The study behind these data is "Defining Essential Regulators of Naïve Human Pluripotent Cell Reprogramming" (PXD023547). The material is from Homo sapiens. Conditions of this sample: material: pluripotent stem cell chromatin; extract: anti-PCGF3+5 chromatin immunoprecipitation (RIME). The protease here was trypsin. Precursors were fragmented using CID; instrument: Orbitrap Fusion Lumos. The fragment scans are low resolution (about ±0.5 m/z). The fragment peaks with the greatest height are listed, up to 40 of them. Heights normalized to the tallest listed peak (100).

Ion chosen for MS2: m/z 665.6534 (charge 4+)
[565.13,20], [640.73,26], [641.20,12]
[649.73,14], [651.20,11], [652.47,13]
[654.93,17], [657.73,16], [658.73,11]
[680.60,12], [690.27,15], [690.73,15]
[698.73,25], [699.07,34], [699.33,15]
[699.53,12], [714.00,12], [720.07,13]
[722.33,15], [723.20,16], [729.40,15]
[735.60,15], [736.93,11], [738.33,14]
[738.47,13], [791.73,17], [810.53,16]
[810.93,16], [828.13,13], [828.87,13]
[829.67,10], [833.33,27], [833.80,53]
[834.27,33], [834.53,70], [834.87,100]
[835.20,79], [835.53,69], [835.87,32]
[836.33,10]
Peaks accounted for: no assignments
Matches:
1. [TMTpro]-K[TMTpro]LNESQAPK[TMTpro]ADNK[TMTpro]: probable, 90%
Calculated monoisotopic mass: 2658.5811 Da
Precursor error: +1.3 ppm
Matched intensity: 0%
Cleavages seen: 0 of 12
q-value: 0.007
Precursor neutral mass: 2658.584 Da
Order not shown by the fragments: K1-K13